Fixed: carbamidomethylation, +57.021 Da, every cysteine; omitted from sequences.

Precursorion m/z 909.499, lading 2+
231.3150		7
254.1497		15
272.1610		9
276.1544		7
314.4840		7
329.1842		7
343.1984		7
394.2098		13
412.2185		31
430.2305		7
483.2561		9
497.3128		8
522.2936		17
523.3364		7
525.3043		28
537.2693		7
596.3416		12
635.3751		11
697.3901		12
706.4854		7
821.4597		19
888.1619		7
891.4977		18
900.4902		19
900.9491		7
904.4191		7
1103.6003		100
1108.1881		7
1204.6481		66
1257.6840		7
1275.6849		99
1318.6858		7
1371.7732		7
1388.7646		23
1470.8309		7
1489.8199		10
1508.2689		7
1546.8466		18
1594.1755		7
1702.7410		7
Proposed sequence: SAIGTIATPEEIIFVEK [99%]
Protein match: Acetate--CoA ligase (acs, A0A916NZ73)
Measured neutral mass: 1816.983 Da
Stretches of unproven order: S1-I3, P9-I12, F14-V15, E16-K17
Explained peaks: y2 at 276.15, y4 at 522.29, y5 at 635.38, y9 at 1103.60, y10 at 1204.65, y11 at 1275.68, y12 at 1388.76, y13 at 1489.82, y14 at 1546.85, b3 at 272.16, b4 at 329.18, b5 at 430.23, y11-18 at 1257.68, y15-18^2 at 821.46, b3-18 at 254.15, b5-18 at 412.22, b6-18 at 525.30, b7-18 at 596.34, b8-18 at 697.39, parent-18^2 at 900.49, AIGT internal at 343.20

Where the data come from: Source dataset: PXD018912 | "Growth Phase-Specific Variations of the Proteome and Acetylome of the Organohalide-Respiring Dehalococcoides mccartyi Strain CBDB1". The origin of the sample is Dehalococcoides mccartyi CBDB1. Proteolytic enzyme: trypsin.